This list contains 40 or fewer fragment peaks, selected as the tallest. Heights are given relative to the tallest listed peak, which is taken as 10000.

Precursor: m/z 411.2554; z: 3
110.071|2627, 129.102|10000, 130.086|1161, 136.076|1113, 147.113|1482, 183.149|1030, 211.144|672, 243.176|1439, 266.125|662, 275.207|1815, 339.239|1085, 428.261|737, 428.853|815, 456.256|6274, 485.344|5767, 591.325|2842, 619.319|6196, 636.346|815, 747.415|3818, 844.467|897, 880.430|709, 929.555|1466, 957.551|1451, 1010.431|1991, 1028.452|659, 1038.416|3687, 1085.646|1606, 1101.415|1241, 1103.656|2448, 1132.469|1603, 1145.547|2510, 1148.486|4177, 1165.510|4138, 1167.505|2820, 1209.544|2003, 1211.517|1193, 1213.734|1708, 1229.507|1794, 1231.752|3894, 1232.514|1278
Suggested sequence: [Carbamidomethyl]-RLEYKPIKK
Confidence: tentative, 60%
Alternatives: RLE[Carbamidomethyl]YKPIKK [doubtful, 10%]
The fragments leave the site open.
Peaks accounted for, assuming the first:
y1 +K	147.113
y2 +K	275.207
y4 +PI	485.344
y4^2	243.176
b3 +[Carbamidomethyl]-RLE	456.256
b4 +Y	619.319
b5 +K	747.415
b6 +P	844.467
b7 +I	957.551
b8 +K	1085.646
y1-H2O	129.102
y1-NH3	130.086
a3	428.261
a4	591.325
a7	929.555
precursor	1231.752
internal KPI	339.239
imm(Y)	136.076

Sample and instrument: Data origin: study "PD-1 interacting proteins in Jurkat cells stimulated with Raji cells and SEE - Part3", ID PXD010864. The sample analysed here came from Homo sapiens. Conditions of this sample: strain: Jurkat T cells with Raji B cells; material: cell lysate; extract: Strep-Tactin affinity purification of PD-1 complexes. Enzyme used for proteolysis: trypsin. Acquired on Orbitrap Fusion Lumos. Where isotope peaks gave a fragment's charge, it was converted to its singly charged m/z.